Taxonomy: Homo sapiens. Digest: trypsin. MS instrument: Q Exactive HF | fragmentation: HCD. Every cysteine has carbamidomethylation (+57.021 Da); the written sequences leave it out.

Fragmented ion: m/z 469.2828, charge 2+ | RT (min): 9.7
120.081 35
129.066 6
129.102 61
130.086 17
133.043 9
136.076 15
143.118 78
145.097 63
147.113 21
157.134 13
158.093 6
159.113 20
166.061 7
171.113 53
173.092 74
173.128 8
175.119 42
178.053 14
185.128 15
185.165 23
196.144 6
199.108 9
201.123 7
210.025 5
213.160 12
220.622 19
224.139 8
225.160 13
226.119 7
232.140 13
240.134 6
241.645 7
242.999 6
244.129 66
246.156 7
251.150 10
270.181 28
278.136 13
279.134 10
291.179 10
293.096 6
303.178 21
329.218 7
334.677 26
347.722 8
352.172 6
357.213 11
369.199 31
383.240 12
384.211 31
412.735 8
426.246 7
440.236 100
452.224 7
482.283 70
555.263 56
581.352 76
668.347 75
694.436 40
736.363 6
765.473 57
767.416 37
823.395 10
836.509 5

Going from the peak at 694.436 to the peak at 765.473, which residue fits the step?
The step is 71.037; alanine (A) has residue mass 71.037 and matches it.

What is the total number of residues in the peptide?
Residue count: 9.

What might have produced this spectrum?
1. TAALVLHGR - 0.99

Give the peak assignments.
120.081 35 n/a
129.066 6 n/a
129.102 61 n/a
130.086 17 n/a
133.043 9 n/a
136.076 15 n/a
143.118 78 n/a
145.097 63 a2
147.113 21 n/a
157.134 13 n/a
158.093 6 y1-17
159.113 20 n/a
166.061 7 n/a
171.113 53 n/a
173.092 74 b2
173.128 8 n/a
175.119 42 y1
178.053 14 n/a
185.128 15 n/a
185.165 23 n/a
196.144 6 n/a
199.108 9 n/a
201.123 7 n/a
210.025 5 n/a
213.160 12 n/a
220.622 19 n/a
224.139 8 n/a
225.160 13 n/a
226.119 7 b3-18
232.140 13 y2
240.134 6 n/a
241.645 7 y4^2+
242.999 6 n/a
244.129 66 b3
246.156 7 n/a
251.150 10 n/a
270.181 28 n/a
278.136 13 n/a
279.134 10 n/a
291.179 10 y5^2+
293.096 6 n/a
303.178 21 n/a
329.218 7 a4
334.677 26 n/a
347.722 8 y6^2+
352.172 6 y3-17
357.213 11 b4
369.199 31 y3
383.240 12 y7^2+
384.211 31 n/a
412.735 8 n/a
426.246 7 n/a
440.236 100 n/a
452.224 7 n/a
482.283 70 y4
555.263 56 n/a
581.352 76 y5
668.347 75 n/a
694.436 40 y6
736.363 6 n/a
765.473 57 y7
767.416 37 n/a
823.395 10 n/a
836.509 5 y8

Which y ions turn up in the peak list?
y1, y2, y3, y4, y5, y6, y7 and y8.

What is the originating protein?
Protein FAM114A2 (FAM114A2, Q9NRY5), residues 396 to 404.

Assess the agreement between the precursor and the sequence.
Computed m/z 469.2825, giving +0.6 ppm error.